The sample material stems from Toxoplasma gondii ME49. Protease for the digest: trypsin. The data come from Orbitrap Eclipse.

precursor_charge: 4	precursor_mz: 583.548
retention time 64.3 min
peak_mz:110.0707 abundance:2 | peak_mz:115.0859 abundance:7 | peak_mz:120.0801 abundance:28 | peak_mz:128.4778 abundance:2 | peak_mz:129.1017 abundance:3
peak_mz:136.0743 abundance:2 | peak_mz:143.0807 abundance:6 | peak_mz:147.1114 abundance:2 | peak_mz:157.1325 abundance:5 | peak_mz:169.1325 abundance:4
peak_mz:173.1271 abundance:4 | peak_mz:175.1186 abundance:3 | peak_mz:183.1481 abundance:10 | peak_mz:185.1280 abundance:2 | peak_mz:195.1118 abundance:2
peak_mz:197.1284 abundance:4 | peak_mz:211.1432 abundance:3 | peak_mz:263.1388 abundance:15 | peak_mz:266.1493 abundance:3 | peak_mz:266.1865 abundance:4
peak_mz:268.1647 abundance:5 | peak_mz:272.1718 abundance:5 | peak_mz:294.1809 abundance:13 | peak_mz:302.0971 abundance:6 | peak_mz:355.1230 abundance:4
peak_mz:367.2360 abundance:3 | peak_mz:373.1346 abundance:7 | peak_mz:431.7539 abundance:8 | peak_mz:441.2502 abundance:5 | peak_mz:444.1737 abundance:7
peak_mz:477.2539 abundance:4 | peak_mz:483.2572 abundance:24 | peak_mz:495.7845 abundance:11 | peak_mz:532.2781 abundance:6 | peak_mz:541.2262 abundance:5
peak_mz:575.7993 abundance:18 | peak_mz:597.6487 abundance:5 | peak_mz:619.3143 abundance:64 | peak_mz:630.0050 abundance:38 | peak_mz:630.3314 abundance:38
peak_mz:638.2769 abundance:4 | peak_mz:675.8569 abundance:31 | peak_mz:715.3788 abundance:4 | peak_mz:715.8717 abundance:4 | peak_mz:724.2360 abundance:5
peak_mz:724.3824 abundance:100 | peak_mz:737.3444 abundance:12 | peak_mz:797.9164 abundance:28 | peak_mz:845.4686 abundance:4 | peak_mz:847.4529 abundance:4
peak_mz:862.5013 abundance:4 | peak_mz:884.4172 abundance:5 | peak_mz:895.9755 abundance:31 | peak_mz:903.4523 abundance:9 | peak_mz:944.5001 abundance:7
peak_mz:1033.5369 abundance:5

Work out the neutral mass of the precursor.
(m/z − 1.00728) × 4 = 2330.163 Da.

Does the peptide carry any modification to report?
Yes. Modification entry: carbamidomethylation on C13.

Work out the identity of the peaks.
175.1186: y1 +R, 272.1718: y2 +P, 862.5013: y7, 431.7539: y7²⁺, 495.7845: y9²⁺ +GA, 575.7993: y10²⁺ +C(+57.02), 619.3143: y11²⁺ +S, 675.8569: y12²⁺ +L, 724.3824: y13²⁺ +P, 483.2572: y13³⁺, 797.9164: y14²⁺ +F, 532.2781: y14³⁺, 847.4529: y15²⁺ +V, 895.9755: y16²⁺ +P, 597.6487: y16³⁺, 944.5001: y17²⁺ +P, 630.0050: y17³⁺, 143.0807: b2 +AA, 373.1346: b4 +DD, 444.1737: b5 +A, 541.2262: b6 +P, 638.2769: b7 +P, 737.3444: b8 +V, 884.4172: b9 +F, 845.4686: y7-NH3, 715.3788: y13-H2O²⁺, 715.8717: y13-NH3²⁺, 355.1230: b4-H2O, 115.0859: a2, 169.1325: internal PV-CO, 183.1481: internal PL-CO, 195.1118: internal PP, 197.1284: internal PV, 211.1432: internal PL, 266.1493: internal APP, 294.1809: internal PPV, 302.0971: internal ADD, 441.2502: internal PPVF, 110.0707: imm(H), 120.0801: imm(F)

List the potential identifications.
AADDAPPVFPLSC(+57.02)GAPHSLRPR
How sure: 99%

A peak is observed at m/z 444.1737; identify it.
mz=444.1737; ion=b5; description=the first 5 residues (AADDA), charge 1+